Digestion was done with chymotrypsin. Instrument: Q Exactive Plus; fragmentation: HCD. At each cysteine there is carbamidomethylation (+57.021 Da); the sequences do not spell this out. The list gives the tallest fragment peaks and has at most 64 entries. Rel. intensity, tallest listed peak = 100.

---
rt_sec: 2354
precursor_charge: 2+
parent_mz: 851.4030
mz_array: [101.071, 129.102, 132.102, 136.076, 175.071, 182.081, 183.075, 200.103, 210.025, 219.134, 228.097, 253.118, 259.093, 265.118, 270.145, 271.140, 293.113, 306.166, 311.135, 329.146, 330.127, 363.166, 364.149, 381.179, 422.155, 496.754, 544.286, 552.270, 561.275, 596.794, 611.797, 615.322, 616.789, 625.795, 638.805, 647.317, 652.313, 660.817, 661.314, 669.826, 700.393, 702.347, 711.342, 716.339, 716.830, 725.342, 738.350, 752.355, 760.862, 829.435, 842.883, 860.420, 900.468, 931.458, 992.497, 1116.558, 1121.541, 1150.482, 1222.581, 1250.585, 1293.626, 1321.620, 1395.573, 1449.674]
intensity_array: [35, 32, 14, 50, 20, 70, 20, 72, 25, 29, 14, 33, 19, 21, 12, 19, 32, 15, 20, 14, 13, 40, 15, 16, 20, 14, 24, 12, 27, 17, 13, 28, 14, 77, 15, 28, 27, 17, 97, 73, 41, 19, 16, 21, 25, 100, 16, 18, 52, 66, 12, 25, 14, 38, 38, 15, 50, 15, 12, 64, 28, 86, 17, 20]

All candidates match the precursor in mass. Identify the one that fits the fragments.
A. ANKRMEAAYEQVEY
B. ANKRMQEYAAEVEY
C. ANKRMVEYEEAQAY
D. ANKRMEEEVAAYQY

The peptide is ANKRMVEYEEAQAY (C).

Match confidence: 0.90
Annotated peaks: immonium Q = 101.071; immonium Y = 136.076; y1 = 182.081; internal-AQ = 200.103; y2 = 253.118; internal-EE = 259.093; internal-EY-CO = 265.118; internal-AQA = 271.140; internal-EY = 293.113; internal-EAQ-H2O = 311.135; internal-EAQ = 329.146; internal-EEA = 330.127; y3-H2O = 363.166; y3-NH3 = 364.149; y3 = 381.179; internal-EYE = 422.155; b8++ = 496.754; b9-H2O++ = 552.270; b9++ = 561.275; b10-H2O++ = 616.789; b10++ = 625.795; b11-H2O++ = 652.313; b11++ = 661.314; b6 = 700.393; b12-H2O++ = 716.339; b12-NH3++ = 716.830; b12++ = 725.342; b13-NH3++ = 752.355; b13++ = 760.862; b7 = 829.435; parent-NH3++ = 842.883; b8 = 992.497; b9 = 1121.541; a10 = 1222.581; b10 = 1250.585; a11 = 1293.626; b11 = 1321.620; b12 = 1449.674